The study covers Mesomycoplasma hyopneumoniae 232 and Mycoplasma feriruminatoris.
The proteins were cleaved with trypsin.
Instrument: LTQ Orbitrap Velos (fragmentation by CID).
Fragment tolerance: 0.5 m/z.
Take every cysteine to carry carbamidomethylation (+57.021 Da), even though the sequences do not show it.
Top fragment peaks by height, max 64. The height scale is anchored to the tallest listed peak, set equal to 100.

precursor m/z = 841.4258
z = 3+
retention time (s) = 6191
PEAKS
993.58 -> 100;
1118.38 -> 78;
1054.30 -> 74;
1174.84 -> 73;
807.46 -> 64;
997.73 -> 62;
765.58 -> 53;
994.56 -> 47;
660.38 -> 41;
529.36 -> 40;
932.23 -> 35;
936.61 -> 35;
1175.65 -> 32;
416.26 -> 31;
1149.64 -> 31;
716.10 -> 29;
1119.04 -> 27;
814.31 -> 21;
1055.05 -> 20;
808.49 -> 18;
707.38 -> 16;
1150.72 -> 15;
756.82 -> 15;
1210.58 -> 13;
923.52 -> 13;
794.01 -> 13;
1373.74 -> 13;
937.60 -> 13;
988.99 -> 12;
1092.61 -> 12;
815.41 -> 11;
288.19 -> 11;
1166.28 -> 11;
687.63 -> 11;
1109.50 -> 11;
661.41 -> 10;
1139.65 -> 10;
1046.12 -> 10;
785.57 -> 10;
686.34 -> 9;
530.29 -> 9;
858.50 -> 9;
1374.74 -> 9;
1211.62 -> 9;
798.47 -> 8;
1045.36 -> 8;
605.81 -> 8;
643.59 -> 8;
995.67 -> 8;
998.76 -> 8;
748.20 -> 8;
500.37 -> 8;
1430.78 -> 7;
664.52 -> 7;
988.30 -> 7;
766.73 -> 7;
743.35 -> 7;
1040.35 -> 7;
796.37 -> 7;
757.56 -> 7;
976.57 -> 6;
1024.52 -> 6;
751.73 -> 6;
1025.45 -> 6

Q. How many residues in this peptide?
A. Residue count: 22.

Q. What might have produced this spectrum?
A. KLEEENAPIDAYGVGEFMLQLR [0.99]

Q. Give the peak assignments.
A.
  288.19 y2
  416.26 y3
  500.37 b4
  529.36 y4
  530.29 y4 M+1
  605.81 b11++
  660.38 y5
  661.41 y5 M+1
  687.63 b12++
  716.10 b13++
  743.35 b6
  765.58 b14++
  794.01 b15++
  796.37 b7-H2O
  807.46 y6
  808.49 y6 M+1
  814.31 b7
  815.41 b7 M+1
  858.50 b16++
  932.23 b17++
  936.61 y7
  937.60 y7 M+1
  976.57 y8-NH3
  993.58 y8
  994.56 y8 M+1
  997.73 b18++
  1024.52 b9
  1054.30 b19++
  1092.61 y9
  1109.50 b20-NH3++ or b20-H2O++
  1118.38 b20++
  1139.65 b10
  1149.64 y10
  1150.72 y10 M+1
  1174.84 b21++
  1210.58 b11
  1211.62 b11 M+1
  1373.74 b12
  1374.74 b12 M+1
  1430.78 b13

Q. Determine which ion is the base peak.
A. For m/z 993.58, the assignment is y8: the last 8 residues (GEFMLQLR), charge 1+.

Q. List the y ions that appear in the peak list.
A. y2, y3, y4, y5, y6, y7, y8, y9 and y10.